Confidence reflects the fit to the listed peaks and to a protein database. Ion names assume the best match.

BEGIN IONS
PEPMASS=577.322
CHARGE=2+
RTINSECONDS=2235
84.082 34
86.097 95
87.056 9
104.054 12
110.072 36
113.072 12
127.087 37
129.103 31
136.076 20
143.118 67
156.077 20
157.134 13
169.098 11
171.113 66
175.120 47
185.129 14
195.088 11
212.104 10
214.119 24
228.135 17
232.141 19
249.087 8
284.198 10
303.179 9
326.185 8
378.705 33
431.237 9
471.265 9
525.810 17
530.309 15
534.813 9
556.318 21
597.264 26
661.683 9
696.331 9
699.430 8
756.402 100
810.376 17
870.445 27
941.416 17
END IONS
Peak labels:
mz,ion
175.120,y1 +R
303.179,y3 +GA
431.237,y4 +Q
530.309,y5 +V
756.402,y7 +PE
378.705,y7(2+)
870.445,y8 +N
171.113,b2 +VA
284.198,b3 +L
143.118,a2
157.134,int. AL-CO
185.129,int. AL
212.104,int. NP
228.135,int. LN
86.097,imm L/I
87.056,imm N
Possible identities:
1) VALNPEVQGAR (prob. 99%)
Modified residues: none | Formula: C49H84N16O16 | Monoisotopic mass: 1152.6251 Da | Backbone bonds with an ion: 7 of 10 | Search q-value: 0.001 | Species: Methanococcus maripaludis | Observed mass: 1152.629 Da | Termini: one end was not made by the enzyme | Residues whose order the peaks leave open: V1-A2, P5-E6, G9-A10

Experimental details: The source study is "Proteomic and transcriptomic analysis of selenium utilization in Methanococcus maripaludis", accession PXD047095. In terms of species, the sample is from Methanococcus maripaludis. Experimental condition: strain: JJ (DSM 2067); genome: CP026606; material: cells; medium: McSe medium. Protein digestion was performed with trypsin. Instrument: Q Exactive, HCD.